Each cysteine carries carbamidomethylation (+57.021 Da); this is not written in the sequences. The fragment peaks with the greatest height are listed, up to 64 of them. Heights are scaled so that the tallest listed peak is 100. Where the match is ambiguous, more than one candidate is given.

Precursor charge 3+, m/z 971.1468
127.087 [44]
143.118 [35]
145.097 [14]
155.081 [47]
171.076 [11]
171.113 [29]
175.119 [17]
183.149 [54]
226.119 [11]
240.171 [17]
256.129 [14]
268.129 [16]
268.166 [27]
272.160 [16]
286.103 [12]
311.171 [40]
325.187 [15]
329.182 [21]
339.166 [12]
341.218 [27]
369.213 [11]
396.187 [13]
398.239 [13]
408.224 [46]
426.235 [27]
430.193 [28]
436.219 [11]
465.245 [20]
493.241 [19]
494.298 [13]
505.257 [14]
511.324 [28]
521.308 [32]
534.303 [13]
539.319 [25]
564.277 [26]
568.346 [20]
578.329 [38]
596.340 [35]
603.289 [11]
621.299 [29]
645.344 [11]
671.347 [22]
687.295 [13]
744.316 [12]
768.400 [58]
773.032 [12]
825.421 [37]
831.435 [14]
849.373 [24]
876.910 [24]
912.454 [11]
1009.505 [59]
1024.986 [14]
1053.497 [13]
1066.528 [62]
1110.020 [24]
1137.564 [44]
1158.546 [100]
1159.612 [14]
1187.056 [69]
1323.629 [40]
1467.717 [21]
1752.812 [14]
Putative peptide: GLTGPIGPP[Oxidation]GP[Oxidation]AGAP[Oxidation]GDKGEAGPSGPP[Oxidation]GPTGAR
Confidence in the match: 40%
Next best: anything else (60%)
Observed mass: 2910.419 Da
Annotation: y1 +R at 175.119; y7 at 671.347; y8 +P at 768.400; y9 +G at 825.421; y10 +S at 912.454; y11 +P at 1009.505; y11²⁺ at 505.257; y12 +G at 1066.528; y13 +A at 1137.564; y15 +GE at 1323.629; y23²⁺ at 1024.986; y24²⁺ +G at 1053.497; y25²⁺ +P[Oxidation] at 1110.020; y26²⁺ +P at 1158.546; y27²⁺ +G at 1187.056; b2 +GL at 171.113; b3 +T at 272.160; b4 +G at 329.182; b5 +P at 426.235; b6 +I at 539.319; b7 +G at 596.340; b4-H2O at 311.171; b5-H2O at 408.224; b6-H2O at 521.308; b7-H2O at 578.329; a2 at 143.118; a5 at 398.239; a6 at 511.324; a7 at 568.346; GP-CO internal at 127.087; GP internal at 155.081; P[Oxidation]G internal at 171.076; AGP internal at 226.119; TGP internal at 256.129; GPP[Oxidation] internal at 268.129; GPI internal at 268.166; P[Oxidation]GD internal at 286.103; GPIG internal at 325.187; PSGP internal at 339.166; LTGP internal at 369.213; DKGE internal at 430.193

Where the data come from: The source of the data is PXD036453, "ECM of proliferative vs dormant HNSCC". The study covers Homo sapiens and Mus musculus. Sample details: strain: HEp3; material: tumor xenograft; health: head and neck squamous cell carcinoma; tumor state: proliferative; extract: decellularized ECM-enriched insoluble fraction. Enzymatic digestion was performed using trypsin. Mass spectrometer: LTQ Orbitrap Velos.